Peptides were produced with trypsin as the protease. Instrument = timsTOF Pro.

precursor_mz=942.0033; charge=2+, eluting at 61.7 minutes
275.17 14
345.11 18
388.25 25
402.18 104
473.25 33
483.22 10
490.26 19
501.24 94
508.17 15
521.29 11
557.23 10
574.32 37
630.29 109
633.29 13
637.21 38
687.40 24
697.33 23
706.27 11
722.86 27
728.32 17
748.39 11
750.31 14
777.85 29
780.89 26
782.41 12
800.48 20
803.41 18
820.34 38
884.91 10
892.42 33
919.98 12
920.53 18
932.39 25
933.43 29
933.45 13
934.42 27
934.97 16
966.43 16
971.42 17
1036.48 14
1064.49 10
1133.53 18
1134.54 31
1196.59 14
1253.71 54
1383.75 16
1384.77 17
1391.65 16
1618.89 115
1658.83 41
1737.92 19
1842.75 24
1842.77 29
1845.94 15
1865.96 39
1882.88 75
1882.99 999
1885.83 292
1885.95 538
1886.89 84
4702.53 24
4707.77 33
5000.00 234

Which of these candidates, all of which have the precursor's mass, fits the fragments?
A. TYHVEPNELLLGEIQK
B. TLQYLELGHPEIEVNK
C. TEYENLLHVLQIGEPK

TYHVEPNELLLGEIQK (A). Ion matches (b and y): 12 for A, 1 for B and 0 for C.

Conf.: almost certain
Peak labels:
ion	m/z
precursor	1882.99
y14	1618.89
b5	630.29
b3	402.18
b4	501.24
y11	1253.71
y5	574.32
y3	388.25
y6	687.40
y7	800.48
y2	275.17
b10	1196.59
b13^2	748.39